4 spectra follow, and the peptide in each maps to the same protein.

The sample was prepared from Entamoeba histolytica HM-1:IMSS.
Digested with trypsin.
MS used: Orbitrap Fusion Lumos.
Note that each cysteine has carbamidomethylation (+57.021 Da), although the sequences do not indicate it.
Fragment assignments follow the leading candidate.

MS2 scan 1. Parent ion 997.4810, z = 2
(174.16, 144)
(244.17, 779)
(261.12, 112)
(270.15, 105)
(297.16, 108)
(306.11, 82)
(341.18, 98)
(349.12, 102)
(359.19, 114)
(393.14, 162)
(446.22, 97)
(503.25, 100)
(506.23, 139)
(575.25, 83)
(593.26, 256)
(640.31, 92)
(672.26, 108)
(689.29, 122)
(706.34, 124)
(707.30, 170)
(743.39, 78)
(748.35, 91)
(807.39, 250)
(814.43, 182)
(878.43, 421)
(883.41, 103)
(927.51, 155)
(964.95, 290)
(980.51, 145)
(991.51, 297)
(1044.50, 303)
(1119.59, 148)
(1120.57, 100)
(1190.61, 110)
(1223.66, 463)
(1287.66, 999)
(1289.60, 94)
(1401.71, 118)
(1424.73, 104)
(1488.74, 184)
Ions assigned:
244.17 y2 +PK
446.22 y4 +SD
706.34 y6 +LM[Oxidation]
807.39 y7 +T
878.43 y8 +A
991.51 y9 +I
1190.61 y11 +AQ
1287.66 y12 +P
1488.74 y14 +SN
359.19 b4
506.23 b5 +M[Oxidation]
593.26 b6 +S
707.30 b7 +N
1401.71 b14
743.39 y7-CH4SO
814.43 y8-CH4SO
927.51 y9-CH4SO
1223.66 y12-CH4SO
1424.73 y14-CH4SO
270.15 b3-H2O
341.18 b4-H2O
575.25 b6-H2O
689.29 b7-H2O
297.16 int(PAQ)
306.11 int(SAM[Oxidation])
349.12 int(M[Oxidation]SN)
393.14 int(SSAM[Oxidation])
Suggested sequence: LSSAM[Oxidation]SNPAQIATLM[Oxidation]SDPK (very high, 99%)

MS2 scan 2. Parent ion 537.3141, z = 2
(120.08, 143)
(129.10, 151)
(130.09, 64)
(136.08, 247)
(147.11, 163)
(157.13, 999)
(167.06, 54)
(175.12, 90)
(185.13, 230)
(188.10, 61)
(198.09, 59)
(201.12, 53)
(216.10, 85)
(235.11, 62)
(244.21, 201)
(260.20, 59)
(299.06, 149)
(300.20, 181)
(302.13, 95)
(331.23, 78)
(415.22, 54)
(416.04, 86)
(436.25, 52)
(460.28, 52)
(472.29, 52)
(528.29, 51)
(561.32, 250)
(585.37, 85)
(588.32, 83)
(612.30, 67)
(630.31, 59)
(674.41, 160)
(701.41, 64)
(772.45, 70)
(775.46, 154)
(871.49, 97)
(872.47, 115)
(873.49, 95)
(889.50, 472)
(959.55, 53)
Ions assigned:
147.11 y1 +K
260.20 y2 +I
331.23 y3 +A
460.28 y4 +E
561.32 y5 +T
674.41 y6 +I
775.46 y7 +T
889.50 y8 +N
185.13 b2 +AI
129.10 y1-H2O
130.09 y1-NH3
871.49 y8-H2O
872.47 y8-NH3
436.25 y8-H2O(2+)
157.13 a2
188.10 int(NT-CO)
198.09 int(NT-H2O)
216.10 int(NT)
302.13 int(TEA)
415.22 int(ITEA)
Suggested sequence: AINTITEAIK (very high, 99%)

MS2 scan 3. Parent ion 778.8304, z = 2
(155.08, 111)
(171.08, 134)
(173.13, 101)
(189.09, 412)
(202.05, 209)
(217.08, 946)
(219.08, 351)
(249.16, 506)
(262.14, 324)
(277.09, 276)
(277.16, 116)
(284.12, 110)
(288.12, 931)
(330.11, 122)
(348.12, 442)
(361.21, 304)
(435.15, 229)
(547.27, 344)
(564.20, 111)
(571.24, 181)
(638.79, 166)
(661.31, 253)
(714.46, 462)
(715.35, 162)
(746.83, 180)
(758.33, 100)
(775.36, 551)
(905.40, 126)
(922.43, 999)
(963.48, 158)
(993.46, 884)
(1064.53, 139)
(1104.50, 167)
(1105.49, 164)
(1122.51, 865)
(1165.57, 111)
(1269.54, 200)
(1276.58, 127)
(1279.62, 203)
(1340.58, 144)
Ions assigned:
262.14 y2 +DK
361.21 y3 +V
547.27 y5 +GE
661.31 y6 +N
775.36 y7 +N
922.43 y8 +F
993.46 y9 +A
1122.51 y10 +E
1269.54 y11 +M[Oxidation]
1340.58 y12 +A
217.08 b2 +SE
288.12 b3 +A
435.15 b4 +M[Oxidation]
564.20 b5 +E
758.33 y7-NH3
905.40 y8-NH3
1104.50 y10-H2O
1105.49 y10-NH3
1276.58 y12-CH4SO
571.24 b6-CH4SO
189.09 a2
746.83 parent-CH4SO(2+)
219.08 int(AM[Oxidation])
277.09 int(M[Oxidation]E)
330.11 int(EAM[Oxidation]-H2O)
348.12 int(EAM[Oxidation])
Suggested sequence: SEAM[Oxidation]EAFNNGEVDK (very high, 99%)

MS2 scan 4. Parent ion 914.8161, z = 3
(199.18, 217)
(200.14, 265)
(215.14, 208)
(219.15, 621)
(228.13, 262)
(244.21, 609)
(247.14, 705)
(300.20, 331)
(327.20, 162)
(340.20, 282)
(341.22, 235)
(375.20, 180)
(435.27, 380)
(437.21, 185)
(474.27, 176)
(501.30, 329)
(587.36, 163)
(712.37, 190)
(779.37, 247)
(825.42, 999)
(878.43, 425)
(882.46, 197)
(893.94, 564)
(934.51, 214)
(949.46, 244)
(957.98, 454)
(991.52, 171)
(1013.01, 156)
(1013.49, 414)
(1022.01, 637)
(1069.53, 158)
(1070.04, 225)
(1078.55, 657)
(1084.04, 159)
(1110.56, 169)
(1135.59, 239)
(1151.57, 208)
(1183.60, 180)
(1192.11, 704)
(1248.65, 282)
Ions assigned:
435.27 y3 +FLR
934.51 y7
712.37 y11(2+)
825.42 y13(2+) +PE
893.94 y14(2+) +H
957.98 y15(2+) +Q
1022.01 y16(2+) +Q
1078.55 y17(2+) +L
1192.11 y19(2+) +NL
1248.65 y20(2+) +I
247.14 b2 +VF
474.27 b4 +IN
587.36 b5 +L
949.46 y15-NH3(2+)
1013.01 y16-H2O(2+)
1013.49 y16-NH3(2+)
1069.53 y17-H2O(2+)
1070.04 y17-NH3(2+)
1183.60 y19-NH3(2+)
219.15 a2
200.14 int(IN-CO)
228.13 int(IN)
341.22 int(INL)
375.20 int(FIN)
Suggested sequence: VFINLLQQHPEFLNDDRLDFLR (very high, 99%)

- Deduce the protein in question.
  Hsc70-interacting protein, putative (EHI_158050, C4M2C4).

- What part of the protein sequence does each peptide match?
  VFINLLQQHPEFLNDDRLDFLR (16-37), SEAMEAFNNGEVDK (118-131), AINTITEAIK (132-141), LSSAMSNPAQIATLMSDPK (323-341).

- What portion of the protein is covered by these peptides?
  That is 65 of 359 residues, so 18%.